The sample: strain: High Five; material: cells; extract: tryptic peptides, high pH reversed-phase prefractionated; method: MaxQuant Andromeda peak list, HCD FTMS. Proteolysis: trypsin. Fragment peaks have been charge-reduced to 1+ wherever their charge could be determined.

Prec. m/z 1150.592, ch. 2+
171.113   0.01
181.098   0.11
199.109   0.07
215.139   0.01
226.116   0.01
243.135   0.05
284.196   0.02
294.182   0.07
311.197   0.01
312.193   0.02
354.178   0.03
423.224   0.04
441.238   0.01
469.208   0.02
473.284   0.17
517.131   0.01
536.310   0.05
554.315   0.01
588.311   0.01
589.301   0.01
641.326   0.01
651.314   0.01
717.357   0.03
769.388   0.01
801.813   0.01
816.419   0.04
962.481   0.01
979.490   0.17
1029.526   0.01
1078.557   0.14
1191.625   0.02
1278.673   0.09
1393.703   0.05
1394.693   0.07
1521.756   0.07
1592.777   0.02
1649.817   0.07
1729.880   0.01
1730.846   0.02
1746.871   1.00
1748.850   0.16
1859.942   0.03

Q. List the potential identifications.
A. LEPTLPGAQDSIVYVEN[Deamidated]GQLR
How sure: confident

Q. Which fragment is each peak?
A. int. PT-CO = 171.113 | int. PT-H2O = 181.098 | int. PT = 199.109 | a2 = 215.139 | b2 = 243.135 | a3 = 312.193 | int. PGAQ = 354.178 | b4-H2O = 423.224 | b4 = 441.238 | int. PGAQD = 469.208 | y4 = 473.284 | b5-H2O = 536.310 | b5 = 554.315 | y5 = 588.311 | y6 = 717.357 | y7 = 816.419 | y8 = 979.490 | y19++ = 1029.526 | y9 = 1078.557 | y10 = 1191.625 | y11 = 1278.673 | y12 = 1393.703 | y13 = 1521.756 | y14 = 1592.777 | y15 = 1649.817 | y16 = 1746.871 | y17 = 1859.942

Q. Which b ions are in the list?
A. b2, b4 and b5.

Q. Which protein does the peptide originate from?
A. Tetratricopeptide repeat protein 4-like (LOC113494185, A0A7E5VIU9, Trichoplusia ni), residues 260 to 280.